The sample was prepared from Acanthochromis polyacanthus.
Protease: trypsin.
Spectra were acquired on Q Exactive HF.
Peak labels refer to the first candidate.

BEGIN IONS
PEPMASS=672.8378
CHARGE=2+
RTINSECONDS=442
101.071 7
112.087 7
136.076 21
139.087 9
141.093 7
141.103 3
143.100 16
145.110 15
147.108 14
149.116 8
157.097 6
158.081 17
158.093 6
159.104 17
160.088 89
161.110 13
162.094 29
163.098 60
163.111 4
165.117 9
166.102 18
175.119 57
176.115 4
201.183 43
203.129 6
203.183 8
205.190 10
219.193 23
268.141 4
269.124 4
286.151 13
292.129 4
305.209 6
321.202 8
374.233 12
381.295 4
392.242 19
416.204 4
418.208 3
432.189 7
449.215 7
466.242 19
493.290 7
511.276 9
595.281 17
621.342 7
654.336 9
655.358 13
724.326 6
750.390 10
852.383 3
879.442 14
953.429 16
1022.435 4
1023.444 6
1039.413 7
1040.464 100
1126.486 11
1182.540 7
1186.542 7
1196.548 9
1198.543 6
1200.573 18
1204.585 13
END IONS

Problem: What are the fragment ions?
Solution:
* 175.119 = y1
* 466.242 = y3
* 595.281 = y4
* 724.326 = y5
* 852.383 = y6
* 953.429 = y7
* 392.242 = b1
* 493.290 = b2
* 621.342 = b3
* 750.390 = b4
* 879.442 = b5
* 158.093 = y1-NH3
* 286.151 = y2-NH3
* 449.215 = y3-NH3
* 101.071 = imm(Q)
* 112.087 = imm(R-NH3)
* 136.076 = imm(Y)

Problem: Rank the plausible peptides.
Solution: (itraq8)-STQEEYQR, firm, 99%

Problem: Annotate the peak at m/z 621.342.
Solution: The m/z 621.342 peak is b3, meaning the first 3 residues (STQ), charge 1+.

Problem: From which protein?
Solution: Tetratricopeptide repeat protein 7B (A0A3Q1EQL9), residues 503 to 510.

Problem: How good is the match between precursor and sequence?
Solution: -1.0 ppm, based on a calculated m/z of 672.8385.